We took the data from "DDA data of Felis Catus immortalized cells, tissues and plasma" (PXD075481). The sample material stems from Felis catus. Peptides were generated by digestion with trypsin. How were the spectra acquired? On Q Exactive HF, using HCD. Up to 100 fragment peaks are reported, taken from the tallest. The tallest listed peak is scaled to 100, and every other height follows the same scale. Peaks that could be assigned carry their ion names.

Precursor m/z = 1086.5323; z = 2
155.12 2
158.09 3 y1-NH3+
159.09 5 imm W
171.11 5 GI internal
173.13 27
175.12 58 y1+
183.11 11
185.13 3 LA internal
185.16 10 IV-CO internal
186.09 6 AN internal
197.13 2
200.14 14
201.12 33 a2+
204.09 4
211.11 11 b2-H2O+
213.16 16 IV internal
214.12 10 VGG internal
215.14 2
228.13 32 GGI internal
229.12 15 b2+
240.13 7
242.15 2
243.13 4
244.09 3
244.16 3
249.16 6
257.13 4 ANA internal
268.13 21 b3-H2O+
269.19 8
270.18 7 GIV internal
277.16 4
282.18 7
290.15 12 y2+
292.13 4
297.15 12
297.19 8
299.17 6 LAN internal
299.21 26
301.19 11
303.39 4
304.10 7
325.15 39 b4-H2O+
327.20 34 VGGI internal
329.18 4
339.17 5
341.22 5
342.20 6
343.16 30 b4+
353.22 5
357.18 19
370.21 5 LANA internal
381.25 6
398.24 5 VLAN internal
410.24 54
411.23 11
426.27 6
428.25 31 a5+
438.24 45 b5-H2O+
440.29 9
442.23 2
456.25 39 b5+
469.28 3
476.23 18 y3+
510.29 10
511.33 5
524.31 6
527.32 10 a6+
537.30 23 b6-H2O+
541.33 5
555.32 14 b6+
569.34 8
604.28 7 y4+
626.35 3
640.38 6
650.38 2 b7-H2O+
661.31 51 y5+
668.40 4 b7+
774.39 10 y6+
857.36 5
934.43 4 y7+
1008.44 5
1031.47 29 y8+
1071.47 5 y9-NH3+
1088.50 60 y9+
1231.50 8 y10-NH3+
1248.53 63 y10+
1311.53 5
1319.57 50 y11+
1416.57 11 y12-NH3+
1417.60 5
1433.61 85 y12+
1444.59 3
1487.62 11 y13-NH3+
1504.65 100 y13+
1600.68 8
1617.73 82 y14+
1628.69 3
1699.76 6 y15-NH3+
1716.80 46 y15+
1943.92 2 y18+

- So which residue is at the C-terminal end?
  Arginine [R].

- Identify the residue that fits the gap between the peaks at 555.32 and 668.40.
  That is a gap of 113.08, so it matches leucine or isoleucine (L/I) (residue mass 113.08).

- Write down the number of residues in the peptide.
  Number of residues: 20.

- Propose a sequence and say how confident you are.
  EVGGIVLANAC(cam)GPC(cam)IGQWDR
Confidence: 99%

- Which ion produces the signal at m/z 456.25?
  At m/z 456.25 the ion is b5+, which denotes the first 5 residues (EVGGI), charge 1+.

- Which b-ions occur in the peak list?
  b2, b4, b5, b6 and b7.

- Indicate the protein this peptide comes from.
  Aconitate hydratase, mitochondrial (ACO2, A0ABI8ADN6), residues 445 to 464.

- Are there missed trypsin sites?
  No site was missed.